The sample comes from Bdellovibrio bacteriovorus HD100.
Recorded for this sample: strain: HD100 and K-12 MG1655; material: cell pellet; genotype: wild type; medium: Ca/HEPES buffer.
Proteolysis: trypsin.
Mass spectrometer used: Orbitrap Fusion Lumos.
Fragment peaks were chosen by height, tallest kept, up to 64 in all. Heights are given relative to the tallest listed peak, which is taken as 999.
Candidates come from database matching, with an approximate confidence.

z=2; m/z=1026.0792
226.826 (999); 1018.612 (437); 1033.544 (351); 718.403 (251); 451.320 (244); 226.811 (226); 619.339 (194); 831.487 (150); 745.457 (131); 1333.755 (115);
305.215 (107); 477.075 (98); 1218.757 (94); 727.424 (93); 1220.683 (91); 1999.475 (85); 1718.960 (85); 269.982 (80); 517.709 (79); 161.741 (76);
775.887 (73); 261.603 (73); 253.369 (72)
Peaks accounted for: whole tag = 305.22 | y1 = 451.32 | b4 = 619.34 | b5 = 718.40 | b6 = 831.49 | y6 = 1018.61 | b8 = 1033.54 | y8 = 1220.68 | y9 = 1333.76
Ranking:
1. (tmtpro)-GGEAVLSDPELLDK(tmtpro), 90%
Molecular formula: C78[13C]14H153N17[15N]4O30; Calculated monoisotopic mass: 2050.1443 Da; Mass error: -0.2 ppm; Share of listed intensity explained: 46%; Backbone bonds with an ion: 5 of 13; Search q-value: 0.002; Protein: Cell shape-determining protein MreB (mreB, Q6MMA0); Residues: 329-342; Protein's organism: Bdellovibrio bacteriovorus; Measured neutral mass: 2050.144 Da